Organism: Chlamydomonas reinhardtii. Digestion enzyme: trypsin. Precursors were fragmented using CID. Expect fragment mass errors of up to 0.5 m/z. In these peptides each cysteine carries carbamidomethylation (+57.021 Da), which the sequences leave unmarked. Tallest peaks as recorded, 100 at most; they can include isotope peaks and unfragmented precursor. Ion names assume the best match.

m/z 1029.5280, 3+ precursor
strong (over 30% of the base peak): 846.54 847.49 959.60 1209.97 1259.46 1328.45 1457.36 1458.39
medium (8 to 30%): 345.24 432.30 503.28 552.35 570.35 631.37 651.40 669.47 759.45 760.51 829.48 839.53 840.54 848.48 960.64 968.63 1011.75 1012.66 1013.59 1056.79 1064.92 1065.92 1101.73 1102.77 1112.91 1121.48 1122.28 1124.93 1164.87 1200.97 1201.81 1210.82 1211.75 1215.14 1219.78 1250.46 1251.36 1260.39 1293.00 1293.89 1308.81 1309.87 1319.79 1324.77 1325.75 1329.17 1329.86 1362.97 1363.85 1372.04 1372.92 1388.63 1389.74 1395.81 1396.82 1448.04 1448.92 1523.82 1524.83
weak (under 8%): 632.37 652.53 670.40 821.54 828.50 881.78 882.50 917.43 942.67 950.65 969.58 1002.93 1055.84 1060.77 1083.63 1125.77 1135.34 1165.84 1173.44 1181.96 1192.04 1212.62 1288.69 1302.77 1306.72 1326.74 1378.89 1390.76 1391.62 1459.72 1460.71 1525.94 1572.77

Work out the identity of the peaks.
345.24 = y3 +GLR, 432.30 = y4 +S, 503.28 = y5 +A, 631.37 = y6 +Q, 759.45 = y7 +Q, 959.60 = y9 +LS, 1101.73 = y11 +AA, 1302.77 = y13 +SN, 1389.74 = y14 +S, 1124.93 = y22++, 1209.97 = y24++ +GL, 1259.46 = y25++ +V, 1308.81 = y26++ +V, 570.35 = b6, 669.47 = b7 +V, 839.53 = b9 +GL, 968.63 = b10 +E, 1324.77 = b13 +DQL, 1395.81 = b14 +A, 1523.82 = b15 +Q, 1164.87 = b24++, 1293.00 = b26++ +QQ, 1328.45 = b27++ +A, 1372.04 = b28++ +S, 828.50 = y8-H2O, 829.48 = y8-NH3, 1459.72 = y15-NH3, 552.35 = b6-H2O, 651.40 = b7-H2O, 821.54 = b9-H2O, 950.65 = b10-H2O, 1306.72 = b13-H2O, 1219.78 = b25-H2O++, 846.54 = y8 or y17++, 632.37 = y6 iso1, 670.40 = b7 iso1, 760.51 = y7 iso1, 960.64 = y9 iso1, 969.58 = b10 iso1, 1102.77 = y11 iso1, 1325.75 = b13 iso1, 1390.76 = y14 iso1, 1396.82 = b14 iso1, 1460.71 = y15-NH3 iso1, 1524.83 = b15 iso1

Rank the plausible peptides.
ALQGTVVGLEDQLAQSSSSNAALSQQASGLR, 99%

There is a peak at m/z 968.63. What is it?
The peak at m/z 968.63 is b10: the first 10 residues (ALQGTVVGLE), charge 1+.

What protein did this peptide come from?
Uncharacterized protein (CHLRE_06g278255v5, A0A2K3DPC8), residues 592 to 622.

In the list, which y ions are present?
y3, y4, y5, y6, y7, y9, y11, y13, y14, y22, y24, y25 and y26.